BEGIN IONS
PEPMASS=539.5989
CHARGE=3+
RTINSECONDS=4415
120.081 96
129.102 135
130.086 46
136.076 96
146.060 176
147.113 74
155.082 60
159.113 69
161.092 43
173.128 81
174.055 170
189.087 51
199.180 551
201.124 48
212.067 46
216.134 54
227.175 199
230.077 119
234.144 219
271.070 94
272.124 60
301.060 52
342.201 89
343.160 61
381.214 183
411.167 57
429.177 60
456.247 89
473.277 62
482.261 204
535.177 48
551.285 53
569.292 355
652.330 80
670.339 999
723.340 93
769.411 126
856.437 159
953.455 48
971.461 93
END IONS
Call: LLDNW(kyn)DSVTSTFSK
Probability correct: 0.90
Modified residues: oxidation to kynurenine on W5
Theoretical neutral mass: 1615.7730 Da
Precursor mass error: +1.2 ppm
Explained intensity: 80%
Cleavages seen: 12 of 13
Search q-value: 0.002
Protein: Apolipoprotein A-I (APOA1, P02647)
Protein positions: 70-83
Species: Homo sapiens
Observed mass: 1615.775 Da
Order taken from the database: none
Ions assigned: 120.081 is imm. F; 129.102 is y1-H2O; 130.086 is y1-NH3; 147.113 is y1; 161.092 is internal TS-CO; 173.128 is internal VT-CO; 189.087 is internal TS; 199.180 is a2; 201.124 is internal VT; 216.134 is y2-H2O; 227.175 is b2; 230.077 is internal DN; 234.144 is y2; 342.201 is b3; 343.160 is internal LDN; 381.214 is y3; 456.247 is b4; 482.261 is y4; 535.177 is internal DNW(kyn)D; 551.285 is y5-H2O; 569.292 is y5; 652.330 is y6-H2O; 670.339 is y6; 769.411 is y7; 856.437 is y8; 953.455 is y9-H2O; 971.461 is y9

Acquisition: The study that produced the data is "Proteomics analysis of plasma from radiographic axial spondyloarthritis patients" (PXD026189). The sample derives from Homo sapiens. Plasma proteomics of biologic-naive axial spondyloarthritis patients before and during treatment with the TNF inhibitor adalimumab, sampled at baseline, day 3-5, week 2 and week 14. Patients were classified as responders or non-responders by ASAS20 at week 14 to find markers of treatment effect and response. Sample conditions: material: depleted plasma; treatment: adalimumab; clinical group: axial spondyloarthritis, non-responder. Proteins were subjected to digestion with trypsin. Analysis was carried out on Q Exactive HF.